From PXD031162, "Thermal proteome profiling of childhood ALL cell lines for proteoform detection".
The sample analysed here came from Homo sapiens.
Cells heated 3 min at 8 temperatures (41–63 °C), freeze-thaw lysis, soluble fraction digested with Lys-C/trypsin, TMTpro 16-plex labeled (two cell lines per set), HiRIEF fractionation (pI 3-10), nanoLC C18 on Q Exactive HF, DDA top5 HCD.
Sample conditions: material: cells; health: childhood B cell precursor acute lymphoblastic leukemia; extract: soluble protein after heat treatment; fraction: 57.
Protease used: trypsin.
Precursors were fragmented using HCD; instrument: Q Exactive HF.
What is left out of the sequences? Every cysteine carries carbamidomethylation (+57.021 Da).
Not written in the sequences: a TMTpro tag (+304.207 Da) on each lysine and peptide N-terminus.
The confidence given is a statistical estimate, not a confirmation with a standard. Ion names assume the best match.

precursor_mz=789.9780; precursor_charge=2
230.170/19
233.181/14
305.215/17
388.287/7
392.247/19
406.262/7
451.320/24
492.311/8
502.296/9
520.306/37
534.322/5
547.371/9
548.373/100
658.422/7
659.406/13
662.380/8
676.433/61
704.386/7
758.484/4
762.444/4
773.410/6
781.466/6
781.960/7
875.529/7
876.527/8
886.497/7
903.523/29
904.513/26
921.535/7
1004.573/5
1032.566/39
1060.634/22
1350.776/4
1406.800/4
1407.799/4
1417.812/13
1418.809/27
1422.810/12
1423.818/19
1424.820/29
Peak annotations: tag ion 305.215, y1 451.320, y3-H2O 658.422, y3-NH3 659.406, y3 676.433, precursor-NH3 2+ 781.466, precursor-NH3 2+ 13C 781.960, y6 875.529, b7-NH3 886.497, b7 903.523
Proposed peptides: {"AQVTAAGPQK": "high, 90%"}
Formula: C57[13C]14H121N15[15N]4O20; Intensity explained: 27%; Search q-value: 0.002; Species: Homo sapiens; Stretches of unproven order: A1-T4, A5-G7, P8-Q9